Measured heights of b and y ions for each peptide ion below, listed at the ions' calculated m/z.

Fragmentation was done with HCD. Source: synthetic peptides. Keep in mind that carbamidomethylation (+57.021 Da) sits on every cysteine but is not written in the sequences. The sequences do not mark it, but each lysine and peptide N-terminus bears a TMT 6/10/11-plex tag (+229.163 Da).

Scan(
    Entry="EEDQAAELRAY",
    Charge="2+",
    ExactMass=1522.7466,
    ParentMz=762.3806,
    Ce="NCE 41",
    productMz=[182.08, 253.12, 359.21, 409.22, 488.26, 522.30, 603.28, 636.33, 651.35, 722.38, 731.34, 793.42, 802.38, 873.42, 921.48, 1002.46, 1036.51, 1115.54, 1165.55],
    relInt=[13, 6, 24, 11, 24, 57, 100, 8, 6, 8, 80, 10, 72, 55, 54, 51, 14, 7, 14],
    assignment=["y1", "y2", "b1", "y3", "b2", "y4", "b3", "b9++", "y5", "y6", "b4", "y7", "b5", "b6", "y8", "b7", "y9", "b8", "y10"]
)

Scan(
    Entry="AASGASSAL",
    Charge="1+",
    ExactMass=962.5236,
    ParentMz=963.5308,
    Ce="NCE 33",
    productMz=[301.21, 372.24, 459.28, 516.30, 587.34, 674.37, 761.40, 832.44],
    relInt=[77, 80, 60, 57, 100, 84, 95, 87],
    assignment=["b1", "b2", "b3", "b4", "b5", "b6", "b7", "b8"]
)

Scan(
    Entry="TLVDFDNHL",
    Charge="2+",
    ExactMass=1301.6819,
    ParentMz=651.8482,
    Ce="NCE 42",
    productMz=[132.10, 269.16, 331.22, 383.20, 444.30, 498.23, 543.37, 658.40, 805.47, 920.49, 1034.54],
    relInt=[1, 37, 44, 4, 61, 2, 37, 100, 11, 59, 17],
    assignment=["y1", "y2", "b1", "y3", "b2", "y4", "b3", "b4", "b5", "b6", "b7"]
)

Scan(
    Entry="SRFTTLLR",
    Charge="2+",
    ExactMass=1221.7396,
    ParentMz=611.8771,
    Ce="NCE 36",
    productMz=[175.12, 288.20, 317.20, 401.29, 411.74, 453.78, 468.28, 473.30, 502.33, 524.82, 620.37, 721.42, 750.45, 822.47, 906.55, 935.55, 1048.64],
    relInt=[100, 4, 4, 4, 5, 3, 13, 7, 3, 21, 2, 3, 14, 4, 2, 21, 43],
    assignment=["y1", "y2", "b1", "y3", "b5++", "y7++", "b6++", "b2", "y4", "b7++", "b3", "b4", "y6", "b5", "y7", "b6", "b7"]
)

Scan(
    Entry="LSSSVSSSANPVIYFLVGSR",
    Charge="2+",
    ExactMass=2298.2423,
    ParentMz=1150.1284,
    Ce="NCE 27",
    productMz=[175.12, 319.17, 343.25, 418.24, 430.29, 517.32, 531.32, 604.35, 678.39, 703.42, 790.45, 841.46, 877.48, 954.54, 964.51, 1035.55, 1264.70, 1345.72, 1422.77, 1458.80, 1509.81, 1596.84, 1957.00],
    relInt=[19, 44, 68, 17, 32, 26, 26, 31, 24, 100, 44, 63, 23, 18, 21, 24, 18, 13, 11, 22, 13, 35, 10],
    assignment=["y1", "y3", "b1", "y4", "b2", "b3", "y5", "b4", "y6", "b5", "b6", "y7", "b7", "y8", "b8", "b9", "y11", "b12", "y13", "b13", "y14", "y15", "y19"]
)

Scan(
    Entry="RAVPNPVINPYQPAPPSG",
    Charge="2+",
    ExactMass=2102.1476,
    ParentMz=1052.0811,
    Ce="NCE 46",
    productMz=[163.07, 260.12, 357.18, 386.27, 457.31, 556.38, 595.86, 653.43, 767.47, 864.53, 963.59, 1076.68, 1190.72],
    relInt=[8, 100, 91, 12, 9, 7, 11, 2, 20, 3, 5, 3, 7],
    assignment=["y2", "y3", "y4", "b1", "b2", "b3", "b9++", "b4", "b5", "b6", "b7", "b8", "b9"]
)

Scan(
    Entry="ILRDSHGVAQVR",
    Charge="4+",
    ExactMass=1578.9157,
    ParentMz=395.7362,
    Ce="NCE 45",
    productMz=[175.12, 274.19, 306.72, 343.25, 364.24, 383.72, 402.25, 407.75, 456.34, 473.28, 476.28, 504.79, 572.35, 629.37, 727.47, 766.43],
    relInt=[100, 20, 12, 39, 59, 4, 18, 41, 15, 65, 13, 16, 8, 17, 5, 4],
    assignment=["y1", "y2", "b3++", "b1", "b4++", "y7++", "y3", "b5++", "b2", "y4", "b6++", "b7++", "y5", "y6", "b4", "y7"]
)

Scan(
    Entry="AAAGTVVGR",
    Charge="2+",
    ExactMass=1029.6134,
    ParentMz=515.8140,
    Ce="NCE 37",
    productMz=[175.12, 232.14, 301.21, 331.21, 372.24, 430.28, 443.28, 500.30, 588.35, 601.35, 659.38, 700.42, 730.42, 799.49, 856.51],
    relInt=[90, 10, 26, 8, 21, 5, 17, 19, 19, 100, 26, 88, 55, 27, 28],
    assignment=["y1", "y2", "b1", "y3", "b2", "y4", "b3", "b4", "y6", "b5", "y7", "b6", "y8", "b7", "b8"]
)

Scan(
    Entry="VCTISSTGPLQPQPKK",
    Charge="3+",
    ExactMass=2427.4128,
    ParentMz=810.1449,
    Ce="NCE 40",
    productMz=[329.24, 376.28, 415.80, 479.83, 489.27, 528.35, 590.32, 697.45, 703.40, 725.96, 733.53, 790.43, 830.59, 877.47, 958.64, 978.51, 1035.53, 1055.70, 1132.59, 1183.76, 1245.67, 1296.84, 1373.73, 1393.89, 1450.91],
    relInt=[28, 33, 30, 4, 24, 41, 49, 3, 49, 2, 8, 37, 100, 20, 6, 19, 59, 57, 3, 2, 9, 2, 7, 2, 2],
    assignment=["b1", "y1", "y3++", "y4++", "b2", "y5++", "b3", "y8++", "b4", "y9++", "y2", "b5", "y3", "b6", "y4", "b7", "b8", "y5", "b9", "y6", "b10", "y7", "b11", "y8", "y9"]
)

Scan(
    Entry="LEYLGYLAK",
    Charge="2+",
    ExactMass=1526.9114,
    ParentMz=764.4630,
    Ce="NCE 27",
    productMz=[343.25, 376.28, 447.31, 472.30, 560.40, 635.36, 723.46, 748.44, 780.48, 805.47, 893.57, 968.53, 1056.63, 1081.61, 1152.65, 1185.67],
    relInt=[54, 42, 45, 75, 34, 54, 22, 82, 100, 26, 32, 32, 48, 24, 19, 40],
    assignment=["b1", "y1", "y2", "b2", "y3", "b3", "y4", "b4", "y5", "b5", "y6", "b6", "y7", "b7", "b8", "y8"]
)